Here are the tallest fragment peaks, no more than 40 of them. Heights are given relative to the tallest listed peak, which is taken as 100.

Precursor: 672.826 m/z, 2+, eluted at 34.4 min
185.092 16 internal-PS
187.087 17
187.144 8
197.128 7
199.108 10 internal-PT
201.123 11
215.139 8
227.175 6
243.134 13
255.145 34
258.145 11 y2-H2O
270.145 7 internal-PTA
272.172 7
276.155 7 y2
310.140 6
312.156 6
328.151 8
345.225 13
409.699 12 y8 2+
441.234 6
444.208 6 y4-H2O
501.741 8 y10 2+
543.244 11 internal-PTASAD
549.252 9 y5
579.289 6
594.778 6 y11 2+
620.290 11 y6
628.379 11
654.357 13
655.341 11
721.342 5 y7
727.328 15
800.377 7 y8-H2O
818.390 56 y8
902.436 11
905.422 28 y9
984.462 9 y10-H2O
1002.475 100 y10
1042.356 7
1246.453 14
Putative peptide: GVWPSPTASADEK
ID confidence: 0.99
Modifications: none
Formula: C59H89N15O21
Calculated mass: 1343.6357 Da
Share of listed intensity explained: 58%
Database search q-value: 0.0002
Protein's organism: Chlorobaculum tepidum

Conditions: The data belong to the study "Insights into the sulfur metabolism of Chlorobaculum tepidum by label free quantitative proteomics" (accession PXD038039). Sample origin: Chlorobaculum tepidum TLS. Experimental condition: material: extracellular sulfur globules; time: 40 hours post incubation. For digestion, trypsin was used. Fragmentation = HCD.